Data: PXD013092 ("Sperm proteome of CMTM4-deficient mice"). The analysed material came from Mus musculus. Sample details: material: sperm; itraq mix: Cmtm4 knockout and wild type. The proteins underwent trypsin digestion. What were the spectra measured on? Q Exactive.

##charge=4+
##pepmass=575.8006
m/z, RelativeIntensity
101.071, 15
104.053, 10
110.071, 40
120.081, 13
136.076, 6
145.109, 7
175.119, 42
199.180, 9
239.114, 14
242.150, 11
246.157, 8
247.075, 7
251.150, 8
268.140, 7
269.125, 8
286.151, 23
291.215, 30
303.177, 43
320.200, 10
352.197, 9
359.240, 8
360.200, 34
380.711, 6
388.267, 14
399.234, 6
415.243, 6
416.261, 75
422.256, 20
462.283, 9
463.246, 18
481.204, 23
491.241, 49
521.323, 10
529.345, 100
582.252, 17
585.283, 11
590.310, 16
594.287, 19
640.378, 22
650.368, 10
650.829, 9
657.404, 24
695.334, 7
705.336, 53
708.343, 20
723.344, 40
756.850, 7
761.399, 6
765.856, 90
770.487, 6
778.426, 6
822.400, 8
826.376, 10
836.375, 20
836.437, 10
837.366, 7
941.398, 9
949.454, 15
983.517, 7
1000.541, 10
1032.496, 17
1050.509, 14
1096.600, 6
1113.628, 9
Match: [+144.1021]-TNMVDMITHLDDLQLIQR
Confidence: confident
Modified residues: an iTRAQ 4-plex tag on the N-terminus; Chemical formula: C95[13C]3H166N27[15N]O31S2; Calculated mass: 2299.1786 Da; Precursor mass error: -2.3 ppm; Bond coverage: 17 of 17; Protein: B box and SPRY domain-containing protein (Bspry, Q80YW5); Protein's organism: Mus musculus; Neutral mass: 2299.173 Da; Stretches of unproven order: none
Ion assignments: y1 175.119 | y2 303.177 | y3 416.261 | y4 529.345 | y5 657.404 | y6 770.487 | y8 1000.541 | y9 1113.628 | b1 246.157 | b2 360.200 | b3 491.241 | b4 590.310 | b5 705.336 | b6 836.375 | b7 949.454 | b8 1050.509 | b9^2 594.287 | b10^2 650.829 | b11^2 708.343 | b12^2 765.856 | b13^2 822.400 | y2-17 286.151 | y3-17 399.234 | y5-17 640.378 | y8-17 983.517 | y9-17 1096.600 | b8-18 1032.496 | b9-18^2 585.283 | b12-18^2 756.850 | a3 463.246 | int TH 239.114 | int LQ 242.150 | int DM 247.075 | int HL 251.150 | int ITH 352.197 | int HLDD 481.204 | immonium Q 101.071 | immonium M 104.053 | immonium H 110.071 | cleaved tag 145.109